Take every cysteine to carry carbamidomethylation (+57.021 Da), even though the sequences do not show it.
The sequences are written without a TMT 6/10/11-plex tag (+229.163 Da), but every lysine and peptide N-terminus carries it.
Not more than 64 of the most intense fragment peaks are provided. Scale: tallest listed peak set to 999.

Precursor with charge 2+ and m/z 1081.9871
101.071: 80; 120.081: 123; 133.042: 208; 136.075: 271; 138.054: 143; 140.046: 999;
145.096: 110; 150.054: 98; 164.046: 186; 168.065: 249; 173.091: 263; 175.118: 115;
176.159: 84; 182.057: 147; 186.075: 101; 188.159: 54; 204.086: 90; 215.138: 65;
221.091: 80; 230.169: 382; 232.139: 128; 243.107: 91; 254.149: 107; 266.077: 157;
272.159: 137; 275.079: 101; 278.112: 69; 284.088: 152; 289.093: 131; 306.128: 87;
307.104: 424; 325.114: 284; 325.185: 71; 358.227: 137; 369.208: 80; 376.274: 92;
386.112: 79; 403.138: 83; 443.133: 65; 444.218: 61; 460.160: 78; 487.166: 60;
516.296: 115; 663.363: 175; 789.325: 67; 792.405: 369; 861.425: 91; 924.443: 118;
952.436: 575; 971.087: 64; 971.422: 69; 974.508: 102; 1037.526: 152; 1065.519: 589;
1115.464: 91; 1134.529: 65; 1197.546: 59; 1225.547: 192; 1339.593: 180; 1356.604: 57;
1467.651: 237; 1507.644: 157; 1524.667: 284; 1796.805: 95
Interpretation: QGTFECICNQGYGLTAD, 0.99
Modified residues: only the fixed ones
Mass error: -0.7 ppm
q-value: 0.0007
Observed mass: 2161.960 Da
Order taken from the database: G2-T3, Y12-L14, T15-D17
Peaks accounted for:
101.071: 80 [Imm-Q]; 120.081: 123 [Imm-F]; 133.042: 208 [Imm-C(cam)]; 136.075: 271 [Imm-Y]; 138.054: 143 [unassigned]; 140.046: 999 [unassigned];
145.096: 110 [unassigned]; 150.054: 98 [unassigned]; 164.046: 186 [unassigned]; 168.065: 249 [unassigned]; 173.091: 263 [unassigned]; 175.118: 115 [unassigned];
176.159: 84 [unassigned]; 182.057: 147 [unassigned]; 186.075: 101 [unassigned]; 188.159: 54 [unassigned]; 204.086: 90 [unassigned]; 215.138: 65 [unassigned];
221.091: 80 [unassigned]; 230.169: 382 [whole tag]; 232.139: 128 [unassigned]; 243.107: 91 [unassigned]; 254.149: 107 [internal GLT-H2O]; 266.077: 157 [unassigned];
272.159: 137 [internal GLT]; 275.079: 101 [unassigned]; 278.112: 69 [internal GYG]; 284.088: 152 [unassigned]; 289.093: 131 [unassigned]; 306.128: 87 [y3];
307.104: 424 [unassigned]; 325.114: 284 [unassigned]; 325.185: 71 [unassigned]; 358.227: 137 [b1]; 369.208: 80 [unassigned]; 376.274: 92 [unassigned];
386.112: 79 [unassigned]; 403.138: 83 [internal CNQ]; 443.133: 65 [unassigned]; 444.218: 61 [unassigned]; 460.160: 78 [internal CNQG]; 487.166: 60 [unassigned];
516.296: 115 [b3]; 663.363: 175 [b4]; 789.325: 67 [unassigned]; 792.405: 369 [b5]; 861.425: 91 [unassigned]; 924.443: 118 [a6];
952.436: 575 [b6]; 971.087: 64 [unassigned]; 971.422: 69 [unassigned]; 974.508: 102 [unassigned]; 1037.526: 152 [a7]; 1065.519: 589 [b7];
1115.464: 91 [unassigned]; 1134.529: 65 [unassigned]; 1197.546: 59 [a8]; 1225.547: 192 [b8]; 1339.593: 180 [b9]; 1356.604: 57 [unassigned];
1467.651: 237 [b10]; 1507.644: 157 [b11-NH3]; 1524.667: 284 [b11]; 1796.805: 95 [unassigned]

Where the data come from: Material from Nematostella vectensis was analysed. Recorded for this sample: material: decellularized mesoglea (extracellular matrix). The protein sample was treated with trypsin for digestion. Instrument for these spectra: Q Exactive.